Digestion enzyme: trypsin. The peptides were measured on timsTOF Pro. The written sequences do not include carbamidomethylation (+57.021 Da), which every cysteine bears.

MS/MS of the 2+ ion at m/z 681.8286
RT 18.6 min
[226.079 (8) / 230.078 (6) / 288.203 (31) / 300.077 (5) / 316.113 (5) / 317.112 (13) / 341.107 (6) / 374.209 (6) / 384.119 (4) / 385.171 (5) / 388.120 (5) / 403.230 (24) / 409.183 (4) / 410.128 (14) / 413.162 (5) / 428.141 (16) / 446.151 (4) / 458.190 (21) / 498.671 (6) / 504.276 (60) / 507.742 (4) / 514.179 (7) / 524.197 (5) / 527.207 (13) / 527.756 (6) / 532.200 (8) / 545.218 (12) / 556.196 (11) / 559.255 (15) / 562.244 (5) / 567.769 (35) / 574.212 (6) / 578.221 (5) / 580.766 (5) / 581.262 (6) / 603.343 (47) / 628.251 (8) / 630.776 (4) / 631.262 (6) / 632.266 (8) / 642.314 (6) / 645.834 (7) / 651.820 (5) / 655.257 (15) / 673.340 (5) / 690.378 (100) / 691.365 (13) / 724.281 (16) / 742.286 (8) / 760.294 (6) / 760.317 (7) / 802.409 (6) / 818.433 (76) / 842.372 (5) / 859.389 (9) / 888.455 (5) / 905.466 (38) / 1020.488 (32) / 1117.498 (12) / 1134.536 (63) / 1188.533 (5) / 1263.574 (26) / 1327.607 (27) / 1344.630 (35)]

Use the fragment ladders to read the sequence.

Charge 2+ and m/z 681.8286 put the neutral mass of the precursor at 1361.643 Da.

y series, reading in from the C-terminus, initial value water plus a proton (19.018):
y2 288.203: +269.185 = perhaps L/I + R (order unknown)
y3 403.230: +115.027 = D
y4 504.276: +101.046 = T
y5 603.343: +99.067 = V
y6 690.378: +87.035 = S
y7 818.433: +128.055 = Q
y8 905.466: +87.033 = S
y9 1020.488: +115.022 = D
y10 1134.536: +114.048 = N
y11 1263.574: +129.038 = E
From the last y ion up to MH+: 99.08 = V

b series, reading in from the N-terminus, initial value a proton (1.007):
b 458.190: +457.183 = unidentified residues
b 545.218: +87.028 = S
b 760.317: +215.099 = perhaps N + T, or Q + S (order unknown)
b 1188.533: +428.216 = unidentified residues
Subtracting water and the last b ion from MH+: 156.11 = R

Joining the ladders at b 1188.533 and y 288.203: 113.08 = L/I

Match = VENDSQSVTDIR, mass (calc.) = 1361.642 Da. The steps do not tell L from I, so the letters chosen there are not shown by the ladders.

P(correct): 99%
Fragment assignments: 230.078 = internal ND | 288.203 = y2 | 403.230 = y3 | 446.151 = internal ENDS | 458.190 = b4 | 504.276 = y4 | 527.207 = b5-H2O | 545.218 = b5 | 559.255 = y10-NH3++ | 567.769 = y10++ | 603.343 = y5 | 690.378 = y6 | 760.317 = b7 | 818.433 = y7 | 905.466 = y8 | 1020.488 = y9 | 1117.498 = y10-NH3 | 1134.536 = y10 | 1188.533 = b11 | 1263.574 = y11